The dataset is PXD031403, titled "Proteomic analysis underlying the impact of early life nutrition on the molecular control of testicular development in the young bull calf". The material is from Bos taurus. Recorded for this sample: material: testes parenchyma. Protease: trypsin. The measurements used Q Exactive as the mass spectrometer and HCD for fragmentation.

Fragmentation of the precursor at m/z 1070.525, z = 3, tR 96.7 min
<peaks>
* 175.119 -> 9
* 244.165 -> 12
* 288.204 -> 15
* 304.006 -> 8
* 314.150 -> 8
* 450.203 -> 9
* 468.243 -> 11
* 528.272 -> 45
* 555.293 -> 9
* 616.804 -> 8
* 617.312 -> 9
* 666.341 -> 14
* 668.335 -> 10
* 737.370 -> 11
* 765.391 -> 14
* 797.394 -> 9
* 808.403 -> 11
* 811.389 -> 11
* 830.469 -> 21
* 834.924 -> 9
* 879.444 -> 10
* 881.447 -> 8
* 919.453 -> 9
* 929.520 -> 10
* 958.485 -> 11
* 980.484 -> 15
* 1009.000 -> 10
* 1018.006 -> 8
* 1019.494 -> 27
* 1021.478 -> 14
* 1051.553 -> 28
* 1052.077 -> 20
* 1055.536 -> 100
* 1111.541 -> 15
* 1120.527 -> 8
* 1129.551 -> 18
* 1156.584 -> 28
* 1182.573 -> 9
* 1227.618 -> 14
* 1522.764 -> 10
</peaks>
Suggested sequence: APSWISASVTEPLEQAEGEATPPSEEVLER (tentative, 60%)
Neutral mass: 3208.553 Da
Interpreted peaks: {"175.119": "y1", "468.243": "internal-PLEQ", "528.272": "y9^2", "555.293": "b5", "881.447": "b9-H2O", "958.485": "y8", "1055.536": "y9", "1111.541": "b11-H2O", "1129.551": "b11", "1156.584": "y10", "1227.618": "y11"}